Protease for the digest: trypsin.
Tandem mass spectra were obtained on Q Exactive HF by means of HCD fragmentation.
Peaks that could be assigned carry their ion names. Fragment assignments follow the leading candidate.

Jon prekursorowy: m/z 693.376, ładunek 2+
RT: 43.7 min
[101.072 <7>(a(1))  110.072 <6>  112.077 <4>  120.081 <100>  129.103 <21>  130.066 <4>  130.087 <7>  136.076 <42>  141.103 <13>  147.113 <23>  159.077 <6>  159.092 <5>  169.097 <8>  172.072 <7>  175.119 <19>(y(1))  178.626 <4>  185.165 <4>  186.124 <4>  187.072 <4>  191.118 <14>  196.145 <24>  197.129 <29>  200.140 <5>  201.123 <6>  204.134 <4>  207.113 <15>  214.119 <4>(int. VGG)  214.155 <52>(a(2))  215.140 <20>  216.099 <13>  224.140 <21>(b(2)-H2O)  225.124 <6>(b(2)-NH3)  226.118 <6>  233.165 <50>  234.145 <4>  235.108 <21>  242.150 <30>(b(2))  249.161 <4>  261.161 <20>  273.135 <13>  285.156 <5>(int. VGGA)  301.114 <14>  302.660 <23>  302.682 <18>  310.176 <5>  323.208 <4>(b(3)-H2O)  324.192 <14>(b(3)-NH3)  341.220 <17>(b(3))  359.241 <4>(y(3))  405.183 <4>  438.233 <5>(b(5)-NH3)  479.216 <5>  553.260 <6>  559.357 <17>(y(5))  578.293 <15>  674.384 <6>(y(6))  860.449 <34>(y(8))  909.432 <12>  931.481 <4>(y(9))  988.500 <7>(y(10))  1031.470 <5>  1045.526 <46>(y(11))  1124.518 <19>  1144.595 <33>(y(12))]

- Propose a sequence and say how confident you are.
  QLVGGAGEDTVLAR (firm)

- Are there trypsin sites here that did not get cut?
  No missed cleavages.

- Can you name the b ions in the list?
  b2 and b3.

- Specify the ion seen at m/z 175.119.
  m/z 175.119 is due to y(1), that is, the last residue (R), charge 1+.

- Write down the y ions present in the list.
  y1, y3, y5, y6, y8, y9, y10, y11 and y12.